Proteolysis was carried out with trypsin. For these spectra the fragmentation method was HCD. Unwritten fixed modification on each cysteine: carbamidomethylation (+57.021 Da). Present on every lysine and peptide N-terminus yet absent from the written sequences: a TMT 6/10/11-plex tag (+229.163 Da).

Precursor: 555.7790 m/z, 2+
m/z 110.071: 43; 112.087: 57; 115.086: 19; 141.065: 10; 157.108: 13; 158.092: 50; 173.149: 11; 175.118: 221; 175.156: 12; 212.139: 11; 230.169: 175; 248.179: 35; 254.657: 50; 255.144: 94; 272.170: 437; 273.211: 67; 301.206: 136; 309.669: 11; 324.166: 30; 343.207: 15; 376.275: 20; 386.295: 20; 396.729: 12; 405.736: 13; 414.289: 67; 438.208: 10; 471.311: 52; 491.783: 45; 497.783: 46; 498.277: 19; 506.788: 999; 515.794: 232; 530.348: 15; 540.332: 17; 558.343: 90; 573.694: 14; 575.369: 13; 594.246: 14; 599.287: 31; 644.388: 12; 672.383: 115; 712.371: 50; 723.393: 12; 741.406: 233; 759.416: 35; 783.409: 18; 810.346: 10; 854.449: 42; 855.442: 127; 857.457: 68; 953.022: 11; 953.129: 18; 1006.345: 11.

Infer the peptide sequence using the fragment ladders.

The precursor has m/z 555.7790 and charge 2+, which gives a neutral mass of 1109.543 Da.

y ladder (C-terminus first), start = water + proton (19.018):
y1 175.118: +156.100 = R
y2 272.170: +97.052 = P
y ion 810.346: +538.176 = a gap, not read here
Whole peptide (MH+) minus the last y ion: 300.20 = A with the terminal +229.16

Here is the b series, read from the N-terminus and starting from a proton (1.007):
b1 301.206: +300.199 = A with the terminal +229.16
b2 414.289: +113.083 = L/I
b3 471.311: +57.022 = G
b4 558.343: +87.032 = S
b5 672.383: +114.040 = N
End of the b ladder to MH+ - H2O: 420.16 = a gap, not read here

Given the precursor mass, the b ion at 672.383 and the y ion at 272.170 break bonds that are 167.00 apart: S(+79.97)

The match is the peptide AIGSNS[Phospho]PR. Its calculated mass is 1109.543 Da. Telling L from I takes more than these masses.

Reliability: confident, 99%
Ions assigned: 175.118 = y1; 272.170 = y2; 810.346 = y7; 301.206 = b1; 414.289 = b2; 471.311 = b3; 558.343 = b4; 672.383 = b5; 157.108 = y1-H2O; 158.092 = y1-NH3; 255.144 = y2-NH3; 599.287 = y6-H3PO4; 712.371 = y7-H3PO4; 540.332 = b4-H2O; 741.406 = b6-H3PO4; 273.211 = a1; 386.295 = a2; 530.348 = a4; 644.388 = a5; 506.788 = precursor-H3PO4++; 112.087 = Imm-R-NH3; 230.169 = whole tag